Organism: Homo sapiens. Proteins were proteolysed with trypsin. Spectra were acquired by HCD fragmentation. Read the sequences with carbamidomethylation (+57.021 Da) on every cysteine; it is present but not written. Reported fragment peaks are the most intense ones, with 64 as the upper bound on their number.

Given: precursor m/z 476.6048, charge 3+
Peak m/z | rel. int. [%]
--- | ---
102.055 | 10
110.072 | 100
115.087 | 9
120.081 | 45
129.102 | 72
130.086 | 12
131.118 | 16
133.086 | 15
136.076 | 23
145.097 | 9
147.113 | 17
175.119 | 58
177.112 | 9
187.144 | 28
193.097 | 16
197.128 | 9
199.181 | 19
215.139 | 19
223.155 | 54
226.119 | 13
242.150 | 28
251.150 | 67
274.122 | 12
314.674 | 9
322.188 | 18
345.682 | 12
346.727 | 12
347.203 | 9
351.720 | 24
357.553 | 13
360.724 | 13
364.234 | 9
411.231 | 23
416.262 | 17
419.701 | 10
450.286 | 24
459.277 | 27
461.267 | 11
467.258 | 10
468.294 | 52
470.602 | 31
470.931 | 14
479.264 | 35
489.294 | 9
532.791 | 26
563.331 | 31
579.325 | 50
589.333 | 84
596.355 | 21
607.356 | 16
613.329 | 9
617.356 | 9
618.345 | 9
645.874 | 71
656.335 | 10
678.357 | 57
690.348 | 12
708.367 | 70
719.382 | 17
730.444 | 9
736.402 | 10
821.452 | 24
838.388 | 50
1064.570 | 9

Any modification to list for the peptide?
Modifications to report: none.

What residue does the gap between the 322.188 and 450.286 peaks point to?
The gap amounts to 128.098; the matching residue is lysine (K) at residue mass 128.095.

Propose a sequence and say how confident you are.
HLIDKLEEKFR
Reliability: 99%
Other possibilities: nothing close

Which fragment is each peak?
{"102.055": "imm(E)", "110.072": "imm(H)", "120.081": "imm(F)", "175.119": "y1", "223.155": "a2", "251.150": "b2", "322.188": "y2", "345.682": "y5-H2O^2", "351.720": "b6-H2O^2", "360.724": "b6^2", "364.234": "b3", "411.231": "y6^2", "450.286": "y3", "470.602": "precursor-H2O^3", "470.931": "precursor-NH3^3", "479.264": "b4", "532.791": "y8^2", "579.325": "y4", "589.333": "y9^2", "607.356": "b5", "618.345": "b10-H2O^2", "645.874": "y10^2", "708.367": "y5", "821.452": "y6", "1064.570": "y8"}

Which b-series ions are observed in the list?
b2, b3, b4, b5 and b6.

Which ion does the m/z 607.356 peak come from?
Identity of m/z 607.356: b5 - the first 5 residues (HLIDK), charge 1+.